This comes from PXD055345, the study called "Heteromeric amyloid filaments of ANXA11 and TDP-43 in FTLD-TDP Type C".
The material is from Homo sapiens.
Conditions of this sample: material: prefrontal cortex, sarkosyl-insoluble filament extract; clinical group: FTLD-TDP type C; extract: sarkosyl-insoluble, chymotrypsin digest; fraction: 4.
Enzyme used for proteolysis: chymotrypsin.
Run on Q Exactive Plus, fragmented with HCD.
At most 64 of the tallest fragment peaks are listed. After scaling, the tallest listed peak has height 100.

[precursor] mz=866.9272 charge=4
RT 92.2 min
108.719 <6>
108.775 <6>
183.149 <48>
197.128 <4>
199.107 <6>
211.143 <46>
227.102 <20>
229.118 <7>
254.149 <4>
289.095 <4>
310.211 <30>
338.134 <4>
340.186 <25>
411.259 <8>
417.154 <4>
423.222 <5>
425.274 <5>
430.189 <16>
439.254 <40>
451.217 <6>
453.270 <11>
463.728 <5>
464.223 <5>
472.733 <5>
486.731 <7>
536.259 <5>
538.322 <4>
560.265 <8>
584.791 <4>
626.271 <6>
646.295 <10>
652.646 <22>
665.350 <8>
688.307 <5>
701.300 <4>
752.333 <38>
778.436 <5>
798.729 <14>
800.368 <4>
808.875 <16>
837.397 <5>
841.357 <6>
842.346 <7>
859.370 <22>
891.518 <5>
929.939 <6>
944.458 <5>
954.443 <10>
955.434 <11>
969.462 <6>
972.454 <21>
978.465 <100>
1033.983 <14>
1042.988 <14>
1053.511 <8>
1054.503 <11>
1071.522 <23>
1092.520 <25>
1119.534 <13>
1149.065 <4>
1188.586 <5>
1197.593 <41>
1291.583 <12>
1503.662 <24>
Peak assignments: 626.271: y4 | 1119.534: y8 | 560.265: y8^2+ | 1291.583: y10 +GD | 646.295: y10^2+ | 1503.662: y12 +PD | 752.333: y12^2+ | 808.875: y13^2+ +L | 929.939: y15^2+ +EI | 978.465: y16^2+ +P | 652.646: y16^3+ | 1042.988: y17^2+ +E | 1092.520: y18^2+ +V | 1149.065: y19^2+ +I | 1197.593: y20^2+ +P | 798.729: y20^3+ | 688.307: b6 | 859.370: b8 +NG | 972.454: b9 +I | 1071.522: b10 +V | 800.368: y13-NH3^2+ | 969.462: y16-H2O^2+ | 1033.983: y17-H2O^2+ | 1188.586: y20-H2O^2+ | 254.149: b3-H2O | 841.357: b8-H2O | 842.346: b8-NH3 | 954.443: b9-H2O | 955.434: b9-NH3 | 1053.511: b10-H2O | 1054.503: b10-NH3 | 944.458: a9 | 183.149: int PI-CO | 197.128: int VP | 199.107: int EP-CO | 211.143: int PI | 227.102: int EP | 229.118: int VE | 289.095: int C[Carbamidomethyl]Q | 310.211: int IVP | 340.186: int PEI | 417.154: int C[Carbamidomethyl]QQ | 439.254: int PIVE | 453.270: int PEIL | 665.350: int PIVEPE
Likeliest peptide: ASIC[Carbamidomethyl]QQNGIVPIVEPEILPDGDHDLKRC[Carbamidomethyl]QY
Chance of being right: 0.90
PTMs: carbamidomethylation on C4 and carbamidomethylation on C28
Chemical formula: C149H238N42O49S2
Precursor error: -1.9 ppm
Matched intensity: 87%
Cleavages seen: 14 of 29
Neutral mass: 3463.680 Da
Residues whose order the peaks leave open: A1-Q6, N7-G8, E16-I17, P19-D20, G21-D22, H23-K26, R27-Y30